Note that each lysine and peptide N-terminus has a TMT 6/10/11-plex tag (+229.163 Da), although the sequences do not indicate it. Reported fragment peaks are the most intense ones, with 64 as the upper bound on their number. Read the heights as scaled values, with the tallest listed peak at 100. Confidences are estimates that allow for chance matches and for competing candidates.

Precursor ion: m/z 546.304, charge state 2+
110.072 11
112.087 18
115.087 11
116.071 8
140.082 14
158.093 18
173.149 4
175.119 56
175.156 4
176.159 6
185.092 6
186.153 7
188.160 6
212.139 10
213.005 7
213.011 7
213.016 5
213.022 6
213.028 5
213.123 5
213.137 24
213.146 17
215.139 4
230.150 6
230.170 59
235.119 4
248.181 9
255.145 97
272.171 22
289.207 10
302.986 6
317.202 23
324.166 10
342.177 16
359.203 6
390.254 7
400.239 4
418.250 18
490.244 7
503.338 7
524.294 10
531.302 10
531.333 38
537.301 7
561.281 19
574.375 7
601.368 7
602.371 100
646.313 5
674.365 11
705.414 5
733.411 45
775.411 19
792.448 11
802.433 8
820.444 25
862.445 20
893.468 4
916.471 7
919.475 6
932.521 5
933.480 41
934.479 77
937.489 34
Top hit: STLAMSPR - 0.99
Molecular formula: C43[13C]4H83N12[15N]O14S
Calculated monoisotopic mass: 1090.6008 Da
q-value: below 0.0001
Peak annotations: 602.371 is b4 | 255.145 is y2-NH3 | 230.170 is cleaved tag | 175.119 is y1 | 733.411 is b5 | 531.333 is b3 | 820.444 is b6 | 317.202 is b1 | 272.171 is y2 | 775.411 is y7 | 561.281 is y5 | 112.087 is imm(R-NH3) | 158.093 is y1-NH3 | 418.250 is b2 | 342.177 is y3-NH3 | 674.365 is y6 | 792.448 is a6 | 289.207 is a1 | 802.433 is b6-H2O | 574.375 is a4 | 490.244 is y4 | 537.301 is precursor-H2O²⁺ | 503.338 is a3 | 390.254 is a2 | 359.203 is y3 | 185.092 is internal SP | 705.414 is a5 | 215.139 is internal TL | 400.239 is b2-H2O

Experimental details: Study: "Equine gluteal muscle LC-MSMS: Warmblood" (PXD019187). Sample source (organism): Equus caballus. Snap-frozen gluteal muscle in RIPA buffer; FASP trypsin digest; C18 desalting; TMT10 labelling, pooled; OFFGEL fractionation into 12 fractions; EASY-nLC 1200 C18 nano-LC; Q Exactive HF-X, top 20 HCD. The sample: strain: Warmblood; material: gluteus medius muscle; mixed groups: myofibrillar myopathy and control horses in one TMT10 set; extract: RIPA buffer protein extract, tryptic peptides. The proteins were cleaved with trypsin.